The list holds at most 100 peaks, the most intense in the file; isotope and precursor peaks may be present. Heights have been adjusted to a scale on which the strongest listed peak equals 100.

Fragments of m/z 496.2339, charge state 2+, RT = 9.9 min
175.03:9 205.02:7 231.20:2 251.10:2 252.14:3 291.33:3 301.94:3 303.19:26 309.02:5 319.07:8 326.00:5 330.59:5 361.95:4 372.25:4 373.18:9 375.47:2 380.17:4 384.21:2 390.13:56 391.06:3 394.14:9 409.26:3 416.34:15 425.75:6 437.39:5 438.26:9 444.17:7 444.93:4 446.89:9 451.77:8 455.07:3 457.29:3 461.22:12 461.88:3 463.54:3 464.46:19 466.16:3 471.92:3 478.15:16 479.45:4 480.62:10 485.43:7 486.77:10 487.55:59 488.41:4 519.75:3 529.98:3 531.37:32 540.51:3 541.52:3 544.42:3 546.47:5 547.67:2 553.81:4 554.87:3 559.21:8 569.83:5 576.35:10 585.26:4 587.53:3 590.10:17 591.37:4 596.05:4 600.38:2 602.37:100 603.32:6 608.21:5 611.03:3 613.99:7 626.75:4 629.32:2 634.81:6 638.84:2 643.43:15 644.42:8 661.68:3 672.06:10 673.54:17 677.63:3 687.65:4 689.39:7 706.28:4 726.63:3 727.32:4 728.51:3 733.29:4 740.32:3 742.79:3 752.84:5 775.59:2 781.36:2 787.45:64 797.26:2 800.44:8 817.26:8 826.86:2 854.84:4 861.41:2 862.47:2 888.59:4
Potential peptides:
  GM[Oxidation]NAADIQR [near certain, 99%]
Error: -2.0 ppm
Share of listed intensity explained: 54%
Protein match: Polyribonucleotide nucleotidyltransferase (pnp, A0A136WDG9)
Species: Anaerotignum neopropionicum
Measured neutral mass: 990.453 Da
Residues whose order the peaks leave open: G1-M2
Peaks accounted for:
* 175.03 = y1
* 205.02 = b2
* 303.19 = y2
* 319.07 = b3
* 372.25 = b4-H2O
* 373.18 = b4-NH3
* 390.13 = b4
* 391.06 = b4 M+1
* 416.34 = y3
* 444.17 = b5-NH3
* 461.22 = b5
* 487.55 = precursor-H2O(2+)
* 531.37 = y4
* 559.21 = b6-NH3
* 576.35 = b6
* 602.37 = y5
* 603.32 = y5 M+1
* 673.54 = y6
* 689.39 = b7
* 787.45 = y7

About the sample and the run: Organisms in this study: Acetobacterium wieringae and Anaerotignum neopropionicum DSM 3847. Conditions of this sample: strain: Acetobacterium wieringae strain JM + Anaerotignum neopropionicum DSM 3847; material: cell pellet; treatment: carbon monoxide with 20 mM acetate; medium: basal medium with 1 mM formate, 0.1 g/L yeast extract, 20 mM acetate, CO/N2/CO2 (50:30:20) headspace; time: day 4; extract: SDS lysate, in-gel trypsin digest; fraction: gel slice 1. Protease used: trypsin. The mass spectrometer used was LTQ Orbitrap, with CID as the fragmentation method. Fragments were measured at unit resolution, so match them within 0.5 m/z.